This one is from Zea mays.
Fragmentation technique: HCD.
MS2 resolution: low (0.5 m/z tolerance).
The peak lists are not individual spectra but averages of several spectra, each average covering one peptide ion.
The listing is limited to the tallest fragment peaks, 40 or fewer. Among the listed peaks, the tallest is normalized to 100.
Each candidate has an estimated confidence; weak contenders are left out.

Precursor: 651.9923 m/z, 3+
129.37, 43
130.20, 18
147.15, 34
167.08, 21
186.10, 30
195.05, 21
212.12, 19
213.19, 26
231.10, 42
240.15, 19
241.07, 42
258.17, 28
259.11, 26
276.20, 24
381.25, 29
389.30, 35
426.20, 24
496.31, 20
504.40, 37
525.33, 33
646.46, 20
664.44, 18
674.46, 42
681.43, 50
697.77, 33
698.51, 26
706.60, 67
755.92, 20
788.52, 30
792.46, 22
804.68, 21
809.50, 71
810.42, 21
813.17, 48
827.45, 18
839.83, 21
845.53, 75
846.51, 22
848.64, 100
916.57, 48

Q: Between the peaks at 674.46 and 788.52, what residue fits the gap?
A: Gap: 114.06 | Match: asparagine (N) | Residue mass: 114.04

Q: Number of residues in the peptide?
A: Residues: 18.

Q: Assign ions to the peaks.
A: 147.15 -> y1 +K, 276.20 -> y2 +E, 389.30 -> y3 +L, 504.40 -> y4 +D, 674.46 -> y6 +GL, 788.52 -> y7 +N, 845.53 -> y8 +G, 916.57 -> y9 +A, 706.60 -> y13++, 755.92 -> y14++ +V, 813.17 -> y15++ +N, 848.64 -> y16++ +A, 827.45 -> b7, 426.20 -> b4-H2O, 525.33 -> b5-H2O, 681.43 -> b6-H2O, 809.50 -> b7-H2O, 231.10 -> a2, 646.46 -> p-H2O+++, 846.51 -> y8 13C

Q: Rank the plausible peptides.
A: EEANVRQPNAGNGLDLEK
Assignment confidence: confident

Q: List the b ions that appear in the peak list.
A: b7.

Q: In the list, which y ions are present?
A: y1, y2, y3, y4, y6, y7, y8, y9, y13, y14, y15 and y16.

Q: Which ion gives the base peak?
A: The signal at m/z 848.64 corresponds to y16++, namely the last 16 residues (ANVRQPNAGNGLDLEK), charge 2+.